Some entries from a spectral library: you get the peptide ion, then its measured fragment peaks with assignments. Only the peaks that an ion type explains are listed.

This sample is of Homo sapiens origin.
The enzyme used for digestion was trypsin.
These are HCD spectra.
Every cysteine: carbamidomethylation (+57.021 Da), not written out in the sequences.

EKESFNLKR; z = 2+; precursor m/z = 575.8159
mass=893.487, height=999 (y7)
mass=764.444, height=778 (y6)
mass=677.414, height=352 (y5)
mass=566.811, height=657 (prec-H2O++)
mass=530.346, height=338 (y4)
mass=416.297, height=68 (y3)
mass=369.176, height=103 (b3-H2O)
mass=303.215, height=71 (y2)
mass=258.145, height=132 (b2)
mass=240.135, height=559 (b2-H2O)
mass=175.120, height=479 (y1)
How sure: 0.99

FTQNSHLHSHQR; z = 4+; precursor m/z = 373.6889
mass=664.329, height=120 (y5)
mass=613.797, height=69 (y10-NH3++)
mass=558.280, height=154 (y9++)
mass=549.769, height=52 (y9-NH3++)
mass=549.271, height=28 (y9-H2O++)
mass=527.272, height=120 (y4)
mass=501.257, height=44 (y8++)
mass=458.239, height=42 (y7++ M+1)
mass=457.740, height=41 (y7++)
mass=440.238, height=35 (y3)
mass=339.142, height=34 (NSH internal)
mass=332.668, height=40 (y5++)
mass=323.663, height=26 (y5-H2O++)
mass=303.178, height=33 (y2)
mass=264.139, height=36 (y4++)
mass=221.130, height=56 (a2)
mass=175.120, height=57 (y1)
mass=120.082, height=999 (immonium F)
mass=110.072, height=218 (immonium H)
mass=101.072, height=48 (immonium Q)
How sure: 0.99